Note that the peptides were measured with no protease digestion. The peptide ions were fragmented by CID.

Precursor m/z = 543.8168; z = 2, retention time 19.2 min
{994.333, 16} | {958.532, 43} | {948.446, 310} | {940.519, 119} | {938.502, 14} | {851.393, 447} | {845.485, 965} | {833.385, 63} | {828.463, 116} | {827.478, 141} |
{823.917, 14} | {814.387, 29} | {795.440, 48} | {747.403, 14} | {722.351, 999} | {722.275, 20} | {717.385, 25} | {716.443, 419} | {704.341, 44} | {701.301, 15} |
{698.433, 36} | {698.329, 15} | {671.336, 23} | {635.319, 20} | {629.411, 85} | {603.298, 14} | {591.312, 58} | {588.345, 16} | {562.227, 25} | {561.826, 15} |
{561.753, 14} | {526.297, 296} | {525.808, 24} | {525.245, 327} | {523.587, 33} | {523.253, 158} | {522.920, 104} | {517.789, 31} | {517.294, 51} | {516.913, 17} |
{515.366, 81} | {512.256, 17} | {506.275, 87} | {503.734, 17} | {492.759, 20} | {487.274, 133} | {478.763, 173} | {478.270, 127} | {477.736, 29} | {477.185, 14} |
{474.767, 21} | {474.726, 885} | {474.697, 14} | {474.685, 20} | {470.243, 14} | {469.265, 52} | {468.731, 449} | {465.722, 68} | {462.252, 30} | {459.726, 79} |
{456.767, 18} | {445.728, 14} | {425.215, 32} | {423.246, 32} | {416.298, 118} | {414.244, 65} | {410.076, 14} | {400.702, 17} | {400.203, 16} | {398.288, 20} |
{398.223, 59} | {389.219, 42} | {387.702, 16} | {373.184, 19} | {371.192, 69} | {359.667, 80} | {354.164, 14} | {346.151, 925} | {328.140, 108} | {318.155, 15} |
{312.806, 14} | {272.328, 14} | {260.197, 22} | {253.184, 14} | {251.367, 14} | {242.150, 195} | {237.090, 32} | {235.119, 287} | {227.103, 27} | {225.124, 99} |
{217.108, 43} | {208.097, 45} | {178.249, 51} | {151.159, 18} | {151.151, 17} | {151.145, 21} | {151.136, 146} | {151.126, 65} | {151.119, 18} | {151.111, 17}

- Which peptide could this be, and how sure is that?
  1. LQESNVRLK [99%]

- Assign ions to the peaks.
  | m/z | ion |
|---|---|
| 225.124 | b2-NH3 |
| 242.150 | b2 |
| 260.197 | y2 |
| 354.164 | b3-NH3 |
| 371.192 | b3 |
| 398.288 | y3-H2O |
| 414.244 | y7-H2O++ |
| 416.298 | y3 |
| 423.246 | y7++ |
| 462.252 | b8-NH3++ |
| 478.270 | y8-H2O++ |
| 478.763 | y8-NH3++ |
| 487.274 | y8++ |
| 515.366 | y4 |
| 629.411 | y5 |
| 671.336 | b6 |
| 698.433 | y6-H2O |
| 716.443 | y6 |
| 827.478 | y7-H2O |
| 828.463 | y7-NH3 |
| 845.485 | y7 |
| 940.519 | b8 |
Probably mixed in: HPESERISM (2+), giving b2 235.119, y2 237.090, y4 506.275, y5 635.319, y6 722.351, y7 851.393, y8 948.446